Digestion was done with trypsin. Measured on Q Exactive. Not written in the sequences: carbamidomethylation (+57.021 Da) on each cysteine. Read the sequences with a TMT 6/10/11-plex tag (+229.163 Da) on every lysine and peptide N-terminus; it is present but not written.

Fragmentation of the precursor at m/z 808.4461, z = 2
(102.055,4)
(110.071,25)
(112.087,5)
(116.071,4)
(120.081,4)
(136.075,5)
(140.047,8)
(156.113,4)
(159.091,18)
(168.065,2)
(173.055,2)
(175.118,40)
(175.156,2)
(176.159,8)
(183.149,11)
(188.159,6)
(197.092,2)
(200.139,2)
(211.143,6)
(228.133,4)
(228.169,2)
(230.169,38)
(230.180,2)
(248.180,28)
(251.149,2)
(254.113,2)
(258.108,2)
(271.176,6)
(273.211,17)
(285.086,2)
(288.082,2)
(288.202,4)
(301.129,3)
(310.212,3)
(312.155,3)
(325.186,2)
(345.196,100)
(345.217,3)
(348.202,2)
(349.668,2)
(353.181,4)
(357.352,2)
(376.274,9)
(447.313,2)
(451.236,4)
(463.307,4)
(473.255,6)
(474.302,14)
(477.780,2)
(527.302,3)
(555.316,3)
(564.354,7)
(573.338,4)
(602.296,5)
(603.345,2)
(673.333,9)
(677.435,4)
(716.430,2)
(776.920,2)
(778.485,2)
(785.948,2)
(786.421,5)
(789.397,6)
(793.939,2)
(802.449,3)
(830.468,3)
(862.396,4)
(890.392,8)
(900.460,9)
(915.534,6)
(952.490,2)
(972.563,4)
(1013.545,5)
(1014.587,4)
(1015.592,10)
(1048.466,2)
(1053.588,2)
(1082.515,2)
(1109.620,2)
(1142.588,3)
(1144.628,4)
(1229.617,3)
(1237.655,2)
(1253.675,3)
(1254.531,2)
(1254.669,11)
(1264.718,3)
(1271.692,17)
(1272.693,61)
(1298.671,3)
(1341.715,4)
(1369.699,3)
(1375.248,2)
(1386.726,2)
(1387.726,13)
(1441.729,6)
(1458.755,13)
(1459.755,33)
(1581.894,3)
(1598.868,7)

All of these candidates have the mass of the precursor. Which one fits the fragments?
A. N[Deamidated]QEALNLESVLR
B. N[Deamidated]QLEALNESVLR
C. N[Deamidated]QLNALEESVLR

A, namely N[Deamidated]QEALNLESVLR. Matched b and y ions by option: 17 for A, 12 for B and 10 for C.

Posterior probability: 99%
Assignments: 175.118 y1, 288.202 y2, 474.302 y4, 603.345 y5, 716.430 y6, 830.468 y7, 1014.587 y9, 1271.692 y11, 345.196 b1, 473.255 b2, 602.296 b3, 673.333 b4, 786.421 b5, 900.460 b6, 1013.545 b7, 1142.588 b8, 1229.617 b9, 271.176 y2-NH3, 1253.675 y11-H2O, 1254.669 y11-NH3, 102.055 imm(E), 112.087 imm(R-NH3), 230.169 whole tag